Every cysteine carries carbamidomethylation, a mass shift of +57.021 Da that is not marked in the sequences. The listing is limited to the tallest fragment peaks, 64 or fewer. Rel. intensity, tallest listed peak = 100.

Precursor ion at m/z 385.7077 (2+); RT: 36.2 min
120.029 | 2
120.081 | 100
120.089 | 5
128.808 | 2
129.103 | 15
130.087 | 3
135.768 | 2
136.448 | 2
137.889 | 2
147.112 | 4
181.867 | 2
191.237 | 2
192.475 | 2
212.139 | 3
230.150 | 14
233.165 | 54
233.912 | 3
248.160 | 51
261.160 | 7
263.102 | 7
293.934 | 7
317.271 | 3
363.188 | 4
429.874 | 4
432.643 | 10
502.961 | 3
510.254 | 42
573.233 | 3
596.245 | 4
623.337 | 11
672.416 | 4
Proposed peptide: FLFDTK [99%]
PTMs: none
Formula: C38H55N7O10
Monoisotopic mass: 769.4010 Da
Bonds covered: 5 of 5
Marked peaks:
120.029 | 2 ?
120.081 | 100 F immonium
120.089 | 5 ?
128.808 | 2 ?
129.103 | 15 y1-H2O+
130.087 | 3 y1-NH3+
135.768 | 2 ?
136.448 | 2 ?
137.889 | 2 ?
147.112 | 4 y1+
181.867 | 2 ?
191.237 | 2 ?
192.475 | 2 ?
212.139 | 3 ?
230.150 | 14 y2-H2O+
233.165 | 54 a2+
233.912 | 3 ?
248.160 | 51 y2+
261.160 | 7 b2+
263.102 | 7 internal FD
293.934 | 7 ?
317.271 | 3 ?
363.188 | 4 y3+
429.874 | 4 ?
432.643 | 10 ?
502.961 | 3 ?
510.254 | 42 y4+
573.233 | 3 ?
596.245 | 4 ?
623.337 | 11 y5+
672.416 | 4 ?

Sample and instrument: The sample is from Homo sapiens. Peptide fragmentation: HCD.